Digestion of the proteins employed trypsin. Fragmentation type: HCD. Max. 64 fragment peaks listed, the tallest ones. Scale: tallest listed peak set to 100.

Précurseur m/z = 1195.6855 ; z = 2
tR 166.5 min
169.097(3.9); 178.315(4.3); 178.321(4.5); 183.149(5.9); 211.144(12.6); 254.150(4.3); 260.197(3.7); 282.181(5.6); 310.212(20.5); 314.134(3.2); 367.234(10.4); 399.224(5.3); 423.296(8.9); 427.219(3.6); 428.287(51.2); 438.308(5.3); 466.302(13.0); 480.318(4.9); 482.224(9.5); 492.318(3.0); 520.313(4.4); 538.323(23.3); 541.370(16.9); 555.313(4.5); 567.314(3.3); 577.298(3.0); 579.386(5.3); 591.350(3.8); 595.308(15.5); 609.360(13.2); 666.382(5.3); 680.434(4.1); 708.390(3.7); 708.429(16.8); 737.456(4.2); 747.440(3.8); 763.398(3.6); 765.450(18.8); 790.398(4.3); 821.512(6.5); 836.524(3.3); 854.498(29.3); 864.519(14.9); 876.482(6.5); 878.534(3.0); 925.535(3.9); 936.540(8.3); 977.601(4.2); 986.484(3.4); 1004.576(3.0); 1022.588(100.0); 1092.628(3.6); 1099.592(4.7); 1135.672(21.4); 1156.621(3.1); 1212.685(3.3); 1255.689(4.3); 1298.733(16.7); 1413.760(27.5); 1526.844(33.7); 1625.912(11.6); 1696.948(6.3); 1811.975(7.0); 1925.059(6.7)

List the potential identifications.
GVPLVLDAVIDYLPAPTDIPAIK (99%)

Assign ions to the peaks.
260.197: y2+
428.287: y4+
541.370: y5+
854.498: y8+
925.535: y9+
1022.588: y10+
1135.672: y11+
1298.733: y12+
1413.760: y13+
1526.844: y14+
1625.912: y15+
1696.948: y16+
1811.975: y17+
1925.059: y18+
254.150: b3+
367.234: b4+
466.302: b5+
579.386: b6+
765.450: b8+
864.519: b9+
977.601: b10+
1092.628: b11+
1255.689: b12+
1004.576: y10-H2O+
747.440: b8-H2O+
438.308: a5+
737.456: a8+
836.524: a9+
169.097: internal PA
183.149: internal PL-CO
211.144: internal PL
282.181: internal LPA
310.212: internal VPL
314.134: internal PTD
399.224: internal VLDA
423.296: internal PLVL
427.219: internal PTDI
482.224: internal PAPTD
538.323: internal PLVLD
595.308: internal PAPTDI
609.360: internal PLVLDA

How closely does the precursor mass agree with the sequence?
Expected m/z 1195.6827; deviation +2.3 ppm.

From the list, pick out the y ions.
y2, y4, y5, y8, y9, y10, y11, y12, y13, y14, y15, y16, y17 and y18.

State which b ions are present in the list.
b3, b4, b5, b6, b8, b9, b10, b11 and b12.

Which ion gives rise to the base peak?
You are looking at y10+ at m/z 1022.588, which corresponds to the last 10 residues (PAPTDIPAIK), charge 1+.